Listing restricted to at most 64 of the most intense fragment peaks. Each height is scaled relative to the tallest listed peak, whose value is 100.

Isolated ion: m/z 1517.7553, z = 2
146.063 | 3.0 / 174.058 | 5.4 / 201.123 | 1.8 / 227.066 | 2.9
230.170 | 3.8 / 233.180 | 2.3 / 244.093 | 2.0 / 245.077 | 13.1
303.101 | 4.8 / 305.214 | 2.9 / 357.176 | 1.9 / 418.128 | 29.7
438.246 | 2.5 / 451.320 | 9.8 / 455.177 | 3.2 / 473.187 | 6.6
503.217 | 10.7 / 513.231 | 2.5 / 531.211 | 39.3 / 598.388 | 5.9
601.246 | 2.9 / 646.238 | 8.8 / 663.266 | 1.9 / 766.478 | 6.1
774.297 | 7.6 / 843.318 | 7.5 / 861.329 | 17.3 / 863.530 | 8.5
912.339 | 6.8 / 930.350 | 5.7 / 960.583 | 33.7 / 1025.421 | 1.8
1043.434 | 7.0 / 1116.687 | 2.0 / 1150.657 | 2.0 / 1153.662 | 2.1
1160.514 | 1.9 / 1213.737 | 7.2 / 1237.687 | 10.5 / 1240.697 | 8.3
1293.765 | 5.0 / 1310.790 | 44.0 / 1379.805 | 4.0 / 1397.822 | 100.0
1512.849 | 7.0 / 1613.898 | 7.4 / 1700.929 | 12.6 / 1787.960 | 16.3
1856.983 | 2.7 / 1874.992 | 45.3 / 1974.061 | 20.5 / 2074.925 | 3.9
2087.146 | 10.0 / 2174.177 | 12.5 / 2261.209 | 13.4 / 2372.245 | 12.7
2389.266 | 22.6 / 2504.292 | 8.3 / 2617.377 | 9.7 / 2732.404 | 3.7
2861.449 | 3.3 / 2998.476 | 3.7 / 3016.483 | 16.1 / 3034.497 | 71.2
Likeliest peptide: (ac)-MEDIDQSSLVSSSTDSPPRPPPAFK(tmtpro)
Probability: 99%
Could also be: -
Elemental formula: C125[13C]7H209N31[15N]2O46S
Calculated mass: 3033.4926 Da
Precursor mass error: +1.1 ppm
Intensity explained: 91%
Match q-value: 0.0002
Protein's organism: Rattus norvegicus
Observed mass: 3033.496 Da
Explained peaks: 451.320 -> y1 | 598.388 -> y2 | 766.478 -> y4 | 863.530 -> y5 | 960.583 -> y6 | 1116.687 -> y7 | 1213.737 -> y8 | 1310.790 -> y9 | 1397.822 -> y10 | 1512.849 -> y11 | 1613.898 -> y12 | 1700.929 -> y13 | 1787.960 -> y14 | 1874.992 -> y15 | 1974.061 -> y16 | 2087.146 -> y17 | 2174.177 -> y18 | 2261.209 -> y19 | 2389.266 -> y20 | 2504.292 -> y21 | 2617.377 -> y22 | 2732.404 -> y23 | 2861.449 -> y24 | 174.058 -> b1 | 303.101 -> b2 | 418.128 -> b3 | 531.211 -> b4 | 646.238 -> b5 | 774.297 -> b6 | 861.329 -> b7 | 1160.514 -> b10 | 2074.925 -> b19 | 1293.765 -> y9-NH3 | 1379.805 -> y10-H2O | 1856.983 -> y15-H2O | 2372.245 -> y20-NH3 | 843.318 -> b7-H2O | 930.350 -> b8-H2O | 1043.434 -> b9-H2O | 146.063 -> a1 | 503.217 -> a4 | 3034.497 -> parent | 201.123 -> internal SL | 227.066 -> internal ED-H2O | 244.093 -> internal DQ | 245.077 -> internal ED | 357.176 -> internal IDQ | 438.246 -> internal SPPR | 473.187 -> internal EDID | 305.214 -> whole tag

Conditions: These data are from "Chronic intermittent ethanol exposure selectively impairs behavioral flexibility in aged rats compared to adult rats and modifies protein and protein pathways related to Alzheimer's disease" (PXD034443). The sample derives from Rattus norvegicus. Sample details: material: hippocampus; time: aged (70 weeks old at start); tmt mix: ethanol gavage and water gavage rats; fraction: 16. Peptides were generated by digestion with trypsin. What were the spectra measured on? Q Exactive HF.